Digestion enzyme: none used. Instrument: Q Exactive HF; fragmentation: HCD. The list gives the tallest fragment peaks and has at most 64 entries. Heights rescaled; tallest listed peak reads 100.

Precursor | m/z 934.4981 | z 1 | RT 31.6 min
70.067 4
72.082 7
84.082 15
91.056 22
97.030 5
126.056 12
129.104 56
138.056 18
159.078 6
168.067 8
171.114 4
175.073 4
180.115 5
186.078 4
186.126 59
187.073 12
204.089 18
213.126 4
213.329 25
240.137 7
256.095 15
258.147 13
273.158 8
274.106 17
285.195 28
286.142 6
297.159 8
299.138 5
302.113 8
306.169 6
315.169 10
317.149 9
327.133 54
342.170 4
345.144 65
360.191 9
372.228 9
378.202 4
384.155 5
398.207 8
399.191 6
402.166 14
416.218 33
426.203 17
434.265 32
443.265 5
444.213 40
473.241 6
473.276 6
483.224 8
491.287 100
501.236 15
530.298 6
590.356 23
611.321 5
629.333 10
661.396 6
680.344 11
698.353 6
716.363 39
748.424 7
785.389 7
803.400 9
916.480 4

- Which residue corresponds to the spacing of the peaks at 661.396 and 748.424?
  The difference is 87.028, which corresponds to serine (S), residue mass 87.032.

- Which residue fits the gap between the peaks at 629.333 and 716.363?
  The difference is 87.030, which corresponds to serine (S), residue mass 87.032.

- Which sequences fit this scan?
  GESAVGKSSL
Conf.: high
Could also be: -

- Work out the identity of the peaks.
  72.08 (immonium V) | 84.08 (immonium K-NH3) | 159.08 (a2) | 171.11 (internal-AV) | 175.07 (internal-SS) | 186.13 (internal-GK) | 187.07 (b2) | 240.14 (internal-SAV-H2O) | 258.15 (internal-SAV) | 273.16 (internal-GKS) | 274.11 (b3) | 285.20 (internal-VGK) | 306.17 (y3) | 315.17 (internal-SAVG) | 317.15 (a4) | 345.14 (b4) | 360.19 (internal-GKSS) | 372.23 (internal-VGKS) | 416.22 (a5) | 426.20 (b5-H2O) | 434.27 (y4) | 444.21 (b5) | 473.24 (a6) | 473.28 (y5-H2O) | 483.22 (b6-H2O) | 491.29 (y5) | 501.24 (b6) | 590.36 (y6) | 611.32 (b7-H2O) | 629.33 (b7) | 661.40 (y7) | 698.35 (b8-H2O) | 716.36 (b8) | 748.42 (y8) | 785.39 (b9-H2O) | 803.40 (b9) | 916.48 (precursor-H2O)

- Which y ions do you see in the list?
  y3, y4, y5, y6, y7 and y8.

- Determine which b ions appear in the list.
  b2, b3, b4, b5, b6, b7, b8 and b9.